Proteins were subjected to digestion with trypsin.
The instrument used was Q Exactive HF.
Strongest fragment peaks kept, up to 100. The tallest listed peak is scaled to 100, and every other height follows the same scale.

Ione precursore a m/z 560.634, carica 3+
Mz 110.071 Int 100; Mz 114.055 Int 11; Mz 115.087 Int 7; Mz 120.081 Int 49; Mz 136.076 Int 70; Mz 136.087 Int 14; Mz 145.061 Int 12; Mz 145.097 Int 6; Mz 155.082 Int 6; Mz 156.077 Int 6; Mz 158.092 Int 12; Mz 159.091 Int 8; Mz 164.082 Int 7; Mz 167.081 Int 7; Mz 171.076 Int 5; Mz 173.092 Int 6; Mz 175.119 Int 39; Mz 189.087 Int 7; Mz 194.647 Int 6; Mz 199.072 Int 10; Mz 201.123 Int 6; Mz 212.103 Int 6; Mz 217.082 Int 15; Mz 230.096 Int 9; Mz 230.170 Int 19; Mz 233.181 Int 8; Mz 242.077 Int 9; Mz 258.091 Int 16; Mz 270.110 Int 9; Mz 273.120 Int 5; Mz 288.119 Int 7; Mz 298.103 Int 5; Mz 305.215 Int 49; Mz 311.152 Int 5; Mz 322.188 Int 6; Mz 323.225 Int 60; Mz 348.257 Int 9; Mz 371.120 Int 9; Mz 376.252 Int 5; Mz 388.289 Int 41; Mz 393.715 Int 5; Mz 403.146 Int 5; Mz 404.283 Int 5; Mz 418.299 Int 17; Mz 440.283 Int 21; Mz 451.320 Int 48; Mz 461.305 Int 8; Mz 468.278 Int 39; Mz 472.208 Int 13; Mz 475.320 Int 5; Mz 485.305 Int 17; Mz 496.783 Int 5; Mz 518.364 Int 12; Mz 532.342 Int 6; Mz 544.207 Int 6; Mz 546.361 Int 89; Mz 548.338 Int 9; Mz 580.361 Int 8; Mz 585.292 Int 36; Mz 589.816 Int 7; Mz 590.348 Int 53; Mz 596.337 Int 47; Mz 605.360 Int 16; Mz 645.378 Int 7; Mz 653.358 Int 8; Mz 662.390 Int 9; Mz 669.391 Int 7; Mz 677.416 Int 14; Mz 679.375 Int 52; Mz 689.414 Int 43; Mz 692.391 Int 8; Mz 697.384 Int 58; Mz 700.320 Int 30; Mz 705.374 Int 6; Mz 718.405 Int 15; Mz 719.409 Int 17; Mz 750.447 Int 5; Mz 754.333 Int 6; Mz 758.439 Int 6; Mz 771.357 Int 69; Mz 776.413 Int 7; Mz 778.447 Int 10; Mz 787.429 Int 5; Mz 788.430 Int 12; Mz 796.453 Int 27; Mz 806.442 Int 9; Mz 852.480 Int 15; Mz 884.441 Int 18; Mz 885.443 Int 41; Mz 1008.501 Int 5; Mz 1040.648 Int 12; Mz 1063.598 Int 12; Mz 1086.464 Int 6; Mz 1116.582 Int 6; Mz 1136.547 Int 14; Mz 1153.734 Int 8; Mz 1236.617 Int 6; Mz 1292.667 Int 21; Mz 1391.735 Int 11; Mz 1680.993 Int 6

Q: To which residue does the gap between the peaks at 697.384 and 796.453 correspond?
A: The difference is 99.069, which corresponds to valine (V), residue mass 99.068.

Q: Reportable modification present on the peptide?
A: Yes. Present: a TMTpro tag on the N-terminus and carbamidomethylation on C9.

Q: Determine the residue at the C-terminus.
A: R, that is, arginine.

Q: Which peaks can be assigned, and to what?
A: 175.12 = y1 +R, 472.21 = y3 +C[Carbamidomethyl]H, 585.29 = y4 +I, 700.32 = y5 +D, 771.36 = y6 +A, 884.44 = y7 +I, 468.28 = b1 +[TMTpro]-Y, 596.34 = b2 +Q, 697.38 = b3 +T, 796.45 = b4 +V, 158.09 = y1-NH3, 754.33 = y6-NH3, 679.38 = b3-H2O, 778.45 = b4-H2O, 440.28 = a1, 669.39 = a3, 110.07 = imm(H), 136.08 = imm(Y), 305.22 = whole tag

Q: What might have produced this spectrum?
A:
1. [TMTpro]-YQTVIADIC[Carbamidomethyl]HR (confidence 0.99)

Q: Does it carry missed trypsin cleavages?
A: It has none.